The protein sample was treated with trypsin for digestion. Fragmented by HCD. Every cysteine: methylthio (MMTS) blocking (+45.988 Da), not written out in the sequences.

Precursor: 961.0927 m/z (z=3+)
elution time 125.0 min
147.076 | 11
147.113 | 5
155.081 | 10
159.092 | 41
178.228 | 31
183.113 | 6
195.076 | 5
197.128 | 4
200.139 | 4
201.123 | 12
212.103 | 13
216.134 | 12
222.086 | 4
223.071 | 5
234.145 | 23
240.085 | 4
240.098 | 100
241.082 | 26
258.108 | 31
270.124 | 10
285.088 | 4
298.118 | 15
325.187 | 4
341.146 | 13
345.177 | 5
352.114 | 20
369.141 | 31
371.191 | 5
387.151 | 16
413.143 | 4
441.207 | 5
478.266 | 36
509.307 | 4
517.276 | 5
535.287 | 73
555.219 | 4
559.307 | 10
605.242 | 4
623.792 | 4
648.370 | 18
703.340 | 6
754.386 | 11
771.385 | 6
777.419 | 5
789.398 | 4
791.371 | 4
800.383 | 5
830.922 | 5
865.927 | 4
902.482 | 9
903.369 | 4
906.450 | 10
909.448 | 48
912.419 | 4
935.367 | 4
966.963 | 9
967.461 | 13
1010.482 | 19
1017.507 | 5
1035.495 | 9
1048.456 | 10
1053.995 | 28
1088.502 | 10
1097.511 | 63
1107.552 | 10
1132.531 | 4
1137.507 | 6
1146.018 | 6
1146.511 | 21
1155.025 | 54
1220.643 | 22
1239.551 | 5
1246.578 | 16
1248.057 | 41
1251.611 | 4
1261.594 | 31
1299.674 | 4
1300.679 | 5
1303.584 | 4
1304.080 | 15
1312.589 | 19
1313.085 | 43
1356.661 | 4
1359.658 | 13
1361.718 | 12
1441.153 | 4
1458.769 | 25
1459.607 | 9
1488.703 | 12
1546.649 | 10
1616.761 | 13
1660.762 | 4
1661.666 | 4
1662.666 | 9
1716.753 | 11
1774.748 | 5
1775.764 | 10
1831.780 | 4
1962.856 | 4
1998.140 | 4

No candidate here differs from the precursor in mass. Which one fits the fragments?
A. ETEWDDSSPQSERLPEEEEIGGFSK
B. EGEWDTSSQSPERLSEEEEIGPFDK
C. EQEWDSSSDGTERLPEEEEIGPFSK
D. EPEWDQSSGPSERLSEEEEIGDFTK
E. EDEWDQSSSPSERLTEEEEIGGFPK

Best fit: C
b and y ion matches: 3 for A, 1 for B, 19 for C, 1 for D and 2 for E.

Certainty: 99%
Fragment assignments:
b(2)-18 240.10
y(5) 535.29
y(20)^2 1097.51
y(21)^2 1155.03
y(16)^2 909.45
y(23)^2 isotope 1313.09
immonium W 159.09
y(22)^2 1248.06
y(4) 478.27
y(11) 1261.59
b(2) 258.11
b(3)-18 369.14
y(19)^2 1054.00
b(2)-17 241.08
y(2) 234.15
y(18)^2 1010.48
y(23)^2 1312.59
y(6) 648.37
b(3) 387.15
y(23)-17^2 1304.08
y(17)^2 isotope 967.46
y(2)-18 216.13
internal GP 155.08
y(8) 906.45
y(20)-18^2 1088.50
y(9) 1035.50
y(17)^2 966.96
y(21)-18^2 1146.02
y(5)-18 517.28
y(7) 777.42
y(22)-17^2 1239.55
y(1) 147.11
y(23)-18^2 1303.58
y(12)-18 1356.66
b(4)-18 555.22